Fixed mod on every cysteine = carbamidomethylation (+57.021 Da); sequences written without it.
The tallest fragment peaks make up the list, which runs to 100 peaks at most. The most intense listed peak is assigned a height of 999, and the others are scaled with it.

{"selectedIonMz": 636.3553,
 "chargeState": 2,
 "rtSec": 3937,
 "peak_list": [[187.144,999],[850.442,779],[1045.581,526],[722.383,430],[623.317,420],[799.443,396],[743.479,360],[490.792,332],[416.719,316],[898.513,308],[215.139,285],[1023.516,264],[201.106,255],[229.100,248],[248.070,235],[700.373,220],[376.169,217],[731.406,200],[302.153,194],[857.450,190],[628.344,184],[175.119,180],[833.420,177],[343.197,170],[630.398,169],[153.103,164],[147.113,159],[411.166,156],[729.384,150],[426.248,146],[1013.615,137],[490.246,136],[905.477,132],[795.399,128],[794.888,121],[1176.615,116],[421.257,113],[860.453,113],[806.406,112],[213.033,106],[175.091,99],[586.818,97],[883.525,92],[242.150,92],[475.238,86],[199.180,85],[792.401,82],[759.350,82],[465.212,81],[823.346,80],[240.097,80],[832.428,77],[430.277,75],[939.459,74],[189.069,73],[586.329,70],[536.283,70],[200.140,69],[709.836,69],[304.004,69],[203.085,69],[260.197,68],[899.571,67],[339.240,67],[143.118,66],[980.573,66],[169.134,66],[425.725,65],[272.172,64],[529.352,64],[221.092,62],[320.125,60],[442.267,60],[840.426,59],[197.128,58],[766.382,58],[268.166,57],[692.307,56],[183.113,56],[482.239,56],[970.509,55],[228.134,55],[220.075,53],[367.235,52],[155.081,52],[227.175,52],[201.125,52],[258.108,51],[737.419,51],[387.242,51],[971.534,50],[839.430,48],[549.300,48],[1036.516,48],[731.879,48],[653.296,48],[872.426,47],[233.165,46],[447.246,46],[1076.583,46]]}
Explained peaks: 175.119 y1 | 430.277 y4 | 529.352 y5 | 630.398 y6 | 743.479 y7 | 899.571 y9 | 1013.615 y10 | 258.108 b2 | 240.097 b2-H2O | 411.166 b4-H2O | 623.317 b6-H2O
Proposed sequence: EQNGVLTVAALR isolated at M+1
Certainty: 80%
Alternatives: other (prob. 20%)
Observed mass: 1270.696 Da (M+1 peak)
Probably mixed in: PMFVVNTNVPR (2+), giving 229.100 b2 | 272.172 y2 | 376.169 b3 | 475.238 b4 | 586.329 y5 | 700.373 y6 | 799.443 y7 | 898.513 y8 | 1045.581 y9

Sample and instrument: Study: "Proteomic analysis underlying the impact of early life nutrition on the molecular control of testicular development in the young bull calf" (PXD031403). Sample species: Bos taurus. Recorded for this sample: material: testes parenchyma. enzyme=trypsin. Instrument: Q Exactive, HCD.